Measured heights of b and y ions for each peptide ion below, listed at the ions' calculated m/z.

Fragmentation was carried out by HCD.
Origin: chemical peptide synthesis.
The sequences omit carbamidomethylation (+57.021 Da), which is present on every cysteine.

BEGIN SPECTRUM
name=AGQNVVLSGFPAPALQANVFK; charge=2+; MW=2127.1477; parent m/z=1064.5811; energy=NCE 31
129.066 [20] b2+
147.113 [31] y1+
257.124 [80] b3+
294.181 [83] y2+
371.167 [153] b4+
393.250 [23] y3+
470.236 [430] b5+
507.293 [71] y4+
569.304 [227] b6+
578.330 [184] y5+
682.388 [113] b7+
706.388 [119] y6+
769.420 [56] b8+
819.472 [87] y7+
826.442 [65] b9+
890.509 [20] y8+
973.510 [73] b10+
987.562 [376] y9+
1058.599 [53] y10+
1141.600 [15] b12+
1155.652 [1000] y11+
1302.720 [144] y12+
1359.742 [273] y13+
1446.774 [358] y14+
1559.858 [296] y15+
1658.927 [181] y16+
1757.995 [12] y17+
END SPECTRUM

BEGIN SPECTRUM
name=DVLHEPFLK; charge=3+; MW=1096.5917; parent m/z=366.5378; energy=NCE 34
147.113 [1000] y1+
215.103 [80] b2+
252.663 [57] y4++
260.197 [610] y2+
385.713 [768] y6++
407.265 [211] y3+
442.255 [157] y7++
504.318 [601] y4+
633.361 [188] y5+
END SPECTRUM

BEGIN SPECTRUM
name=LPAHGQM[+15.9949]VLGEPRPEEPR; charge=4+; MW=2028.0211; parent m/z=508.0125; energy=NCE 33
175.119 [193] y1+
211.144 [76] b2+
272.172 [997] y2+
302.664 [20] b6++
337.174 [20] y8+++
376.181 [125] b7++
401.214 [50] y3+
425.716 [19] b8++
440.735 [1000] y7++
533.767 [708] y9++
583.290 [234] y15+++
590.309 [645] y10++
604.320 [89] b6+
606.969 [29] y16+++
627.310 [98] y5+
639.320 [292] y17+++
639.844 [247] y11++
713.361 [30] y12++
751.356 [122] b7+
777.391 [51] y13++
805.901 [188] y14++
850.424 [82] b8+
874.431 [24] y15++
880.464 [31] y7+
END SPECTRUM

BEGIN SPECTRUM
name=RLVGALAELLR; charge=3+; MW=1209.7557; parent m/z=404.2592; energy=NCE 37
175.119 [472] y1+
201.147 [5] y3++
270.192 [50] b2+
288.203 [197] y2+
341.224 [4] b7++
369.261 [30] b3+
401.287 [448] y3+
426.282 [475] b4+
497.319 [1000] b5+
530.330 [510] y4+
601.367 [642] y5+
610.404 [310] b6+
681.441 [69] b7+
714.451 [49] y6+
785.488 [3] y7+
810.483 [28] b8+
842.509 [3] y8+
END SPECTRUM

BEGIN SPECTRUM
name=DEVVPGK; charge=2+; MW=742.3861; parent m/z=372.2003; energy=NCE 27
147.113 [82] y1+
204.134 [89] y2+
245.077 [365] b2+
301.187 [1000] y3+
344.145 [79] b3+
400.255 [250] y4+
499.324 [174] y5+
END SPECTRUM

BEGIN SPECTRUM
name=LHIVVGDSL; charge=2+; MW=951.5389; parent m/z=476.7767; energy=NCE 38
110.071 [90] imm. H
132.102 [402] y1+
219.134 [232] y2+
251.150 [1000] b2+
364.234 [856] b3+
463.303 [286] b4+
562.371 [87] b5+
619.393 [48] b6+
734.420 [48] b7+
821.452 [12] b8+
END SPECTRUM

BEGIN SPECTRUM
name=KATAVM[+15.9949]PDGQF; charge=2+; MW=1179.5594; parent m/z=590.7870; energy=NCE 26
166.086 [472] y1+
200.139 [49] b2+
294.145 [53] y2+
301.187 [76] b3+
309.668 [38] b6++
351.166 [36] y3+
372.224 [77] b4+
415.707 [47] b8++
444.218 [80] b9++
466.193 [13] y4+
471.293 [586] b5+
508.247 [179] b10++
563.246 [630] y5+
618.328 [1000] b6+
710.281 [251] y6+
715.381 [13] b7+
809.350 [12] y7+
830.408 [235] b8+
880.387 [20] y8+
887.429 [169] b9+
981.435 [27] y9+
1015.488 [448] b10+
END SPECTRUM

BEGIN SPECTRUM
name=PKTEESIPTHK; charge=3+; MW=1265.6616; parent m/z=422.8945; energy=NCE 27
147.113 [22] y1+
226.155 [54] b2+
228.626 [2] b4++
241.640 [252] y4++
284.172 [116] y2+
293.148 [15] b5++
298.182 [12] y5++
336.664 [69] b6++
341.698 [6] y6++
385.219 [67] y3+
393.206 [37] b7++
456.245 [21] b4+
470.740 [3] y8++
482.272 [1000] y4+
521.264 [27] y9++
560.785 [5] b10++
585.312 [69] y10++
595.356 [28] y5+
672.320 [390] b6+
682.388 [32] y6+
785.404 [60] b7+
811.431 [14] y7+
940.473 [4] y8+
983.504 [3] b9+
1041.521 [3] y9+
END SPECTRUM

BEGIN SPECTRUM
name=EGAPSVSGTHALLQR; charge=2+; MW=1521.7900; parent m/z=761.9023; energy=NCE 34
175.119 [123] y1+
187.071 [166] b2+
258.108 [67] b3+
303.178 [93] y2+
355.161 [64] b4+
416.262 [148] y3+
442.193 [15] b5+
448.259 [15] y8++
491.775 [135] y9++
529.346 [147] y4+
541.309 [143] y10++
584.825 [130] y11++
600.383 [209] y5+
633.352 [1000] y12++
668.870 [69] y13++
697.381 [16] y14++
737.442 [254] y6+
838.489 [115] y7+
895.511 [396] y8+
923.422 [17] b10+
982.543 [938] y9+
994.459 [25] b11+
1081.611 [231] y10+
1107.543 [14] b12+
1168.643 [227] y11+
1265.696 [247] y12+
END SPECTRUM

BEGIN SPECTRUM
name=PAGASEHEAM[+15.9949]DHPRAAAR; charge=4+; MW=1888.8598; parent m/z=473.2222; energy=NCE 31
169.097 [141] b2+
175.119 [70] y1+
226.119 [41] b3+
297.156 [32] b4+
321.196 [61] y6++
325.648 [127] b7++
384.188 [9] b5+
388.230 [24] y4+
389.725 [1000] y7++
390.170 [80] b8++
425.688 [21] b9++
447.239 [38] y8++
459.886 [137] y12+++
502.900 [23] y13+++
513.230 [51] b6+
520.756 [33] y9++
525.232 [30] b15+++
531.911 [98] y14+++
555.590 [49] y15+++
556.275 [254] y10++
574.597 [471] y16+++
598.276 [624] y17+++
620.796 [255] y11++
650.289 [29] b7+
689.326 [133] y12++
753.847 [42] y13++
778.443 [30] y7+
797.363 [32] y14++
END SPECTRUM